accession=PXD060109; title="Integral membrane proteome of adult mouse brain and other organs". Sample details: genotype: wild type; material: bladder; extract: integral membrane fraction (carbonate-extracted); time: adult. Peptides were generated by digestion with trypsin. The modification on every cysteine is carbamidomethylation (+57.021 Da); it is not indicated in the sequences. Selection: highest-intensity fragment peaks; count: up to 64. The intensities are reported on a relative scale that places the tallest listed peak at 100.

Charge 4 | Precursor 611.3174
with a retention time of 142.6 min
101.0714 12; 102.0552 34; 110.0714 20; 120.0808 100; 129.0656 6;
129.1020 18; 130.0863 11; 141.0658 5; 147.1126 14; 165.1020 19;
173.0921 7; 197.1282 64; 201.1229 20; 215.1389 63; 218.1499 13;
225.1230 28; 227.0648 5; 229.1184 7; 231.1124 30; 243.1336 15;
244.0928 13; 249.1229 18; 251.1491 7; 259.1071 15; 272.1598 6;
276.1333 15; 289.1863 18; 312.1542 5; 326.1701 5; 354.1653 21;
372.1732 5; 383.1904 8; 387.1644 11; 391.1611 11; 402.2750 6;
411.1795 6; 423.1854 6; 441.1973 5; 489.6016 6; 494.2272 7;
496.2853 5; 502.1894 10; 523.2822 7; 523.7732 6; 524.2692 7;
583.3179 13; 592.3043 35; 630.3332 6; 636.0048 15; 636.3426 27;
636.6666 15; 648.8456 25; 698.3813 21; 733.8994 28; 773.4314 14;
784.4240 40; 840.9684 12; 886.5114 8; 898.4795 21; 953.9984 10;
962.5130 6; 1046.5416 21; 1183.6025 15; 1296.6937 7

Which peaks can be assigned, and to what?
101.07 = imm Q; 102.06 = a1; 110.07 = imm H; 120.08 = imm F; 129.10 = y1-H2O; 130.09 = y1-NH3; 147.11 = y1; 173.09 = internal TA; 201.12 = y2-NH3; 215.14 = a2; 218.15 = y2; 225.12 = b2-H2O; 229.12 = internal DL; 243.13 = b2; 244.09 = internal QD; 251.15 = internal LH; 272.16 = y3-NH3; 276.13 = internal FQ; 289.19 = y3; 354.17 = b3-H2O; 372.17 = b3; 391.16 = internal FQD; 402.28 = y4; 411.18 = internal LHC; 489.60 = y13 3+; 523.28 = y14 3+; 523.77 = y9 2+; 592.30 = y10 2+; 648.85 = y11 2+; 698.38 = y12 2+; 733.90 = y13 2+; 773.43 = y7; 784.42 = y14 2+; 840.97 = y15 2+; 886.51 = y8; 898.48 = y16 2+; 954.00 = y17-NH3 2+; 962.51 = y17 2+; 1046.54 = y9; 1183.60 = y10; 1296.69 = y11

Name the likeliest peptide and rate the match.
ELEFQDLTAVLHCIHSFIAAK (very strong, 99%)

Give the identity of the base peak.
m/z 120.0808 is labelled imm F, which refers to the immonium ion of phenylalanine.

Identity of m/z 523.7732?
The peak at m/z 523.7732 is assigned to y9 2+, which represents the last 9 residues (CIHSFIAAK), charge 2+.

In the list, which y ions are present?
y1, y2, y3, y4, y7, y8, y9, y10, y11, y12, y13, y14, y15, y16 and y17.